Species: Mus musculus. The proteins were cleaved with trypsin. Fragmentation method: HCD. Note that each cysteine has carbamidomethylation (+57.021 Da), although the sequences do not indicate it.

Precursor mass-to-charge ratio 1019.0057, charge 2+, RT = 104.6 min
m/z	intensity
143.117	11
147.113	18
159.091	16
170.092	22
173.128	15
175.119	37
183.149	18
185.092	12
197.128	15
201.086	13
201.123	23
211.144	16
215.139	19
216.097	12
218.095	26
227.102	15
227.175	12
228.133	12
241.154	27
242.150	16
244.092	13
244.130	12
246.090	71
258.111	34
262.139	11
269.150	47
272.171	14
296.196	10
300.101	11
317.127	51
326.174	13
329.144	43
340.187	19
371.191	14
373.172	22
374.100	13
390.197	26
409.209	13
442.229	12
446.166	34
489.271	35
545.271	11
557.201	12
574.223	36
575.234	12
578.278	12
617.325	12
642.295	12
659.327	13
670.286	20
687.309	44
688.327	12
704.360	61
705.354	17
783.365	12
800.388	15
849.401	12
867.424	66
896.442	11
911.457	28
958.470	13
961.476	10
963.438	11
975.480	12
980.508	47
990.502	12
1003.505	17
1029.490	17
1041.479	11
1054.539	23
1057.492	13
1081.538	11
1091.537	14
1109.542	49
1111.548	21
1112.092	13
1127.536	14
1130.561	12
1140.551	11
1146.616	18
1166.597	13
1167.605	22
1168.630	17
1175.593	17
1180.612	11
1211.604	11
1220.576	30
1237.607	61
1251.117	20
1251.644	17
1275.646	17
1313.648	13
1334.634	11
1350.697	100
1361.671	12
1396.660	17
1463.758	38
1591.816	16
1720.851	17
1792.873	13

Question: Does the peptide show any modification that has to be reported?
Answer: Yes. What should be reported: formylation on S16.

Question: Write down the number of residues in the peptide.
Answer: It has 17 residues.

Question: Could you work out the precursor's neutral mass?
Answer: By the relation M = (m/z − 1.00728) × 2, M is 2035.997 Da.

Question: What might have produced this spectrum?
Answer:
  NMAEQIIQEIYSQVQS(fo)K [probable, 90%]

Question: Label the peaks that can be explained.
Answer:
147.113,y1
262.139,y2
390.197,y3
489.271,y4
617.325,y5
704.360,y6
867.424,y7
980.508,y8
1109.542,y9
1237.607,y10
1350.697,y11
1463.758,y12
1591.816,y13
1720.851,y14
246.090,b2
317.127,b3
446.166,b4
574.223,b5
687.309,b6
800.388,b7
1057.492,b9
244.130,y2-H2O
373.172,y3-NH3
849.401,y7-H2O
1091.537,y9-H2O
1220.576,y10-NH3
300.101,b3-NH3
557.201,b5-NH3
670.286,b6-NH3
783.365,b7-NH3
218.095,a2
201.086,AE internal
216.097,SQ internal
227.175,II internal
228.133,QV internal
242.150,QI internal
244.092,QS(fo) internal
329.144,AEQ internal
371.191,EQI internal
442.229,AEQI internal

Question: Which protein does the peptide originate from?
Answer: Transketolase (Tkt, P40142), residues 265 to 281.

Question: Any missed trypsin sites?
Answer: It has none.

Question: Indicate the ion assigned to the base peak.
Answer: m/z 1350.697 is identified as y11, representing the last 11 residues (IQEIYSQVQSK), charge 1+.